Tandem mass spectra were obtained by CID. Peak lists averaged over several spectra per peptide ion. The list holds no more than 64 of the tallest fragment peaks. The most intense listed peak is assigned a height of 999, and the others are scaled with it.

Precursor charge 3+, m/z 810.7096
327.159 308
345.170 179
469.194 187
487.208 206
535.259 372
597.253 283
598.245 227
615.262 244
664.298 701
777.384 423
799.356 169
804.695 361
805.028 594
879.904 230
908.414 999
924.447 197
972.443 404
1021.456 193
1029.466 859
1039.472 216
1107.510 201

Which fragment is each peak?
y4+ at 535.259, y5+ at 664.298, y6+ at 777.384, y7+ at 924.447, y8+ at 1039.472, y14++ at 879.904, y15++ at 908.414, y16++ at 972.443, y17++ at 1029.466, y19++ at 1107.510, b5+ at 487.208, b6+ at 615.262, y8-H2O+ at 1021.456, b5-H2O+ at 469.194, b6-H2O+ at 597.253, p-H2O+++ at 804.695, p-NH3+++ at 805.028

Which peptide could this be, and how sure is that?
ESGVNQGGDRPFFDFLESC[+57.0215]LR
Confidence: 99%
Also possible: none

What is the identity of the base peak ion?
You are looking at y15++ at m/z 908.414, which corresponds to the last 15 residues (GGDRPFFDFLESCLR), charge 2+.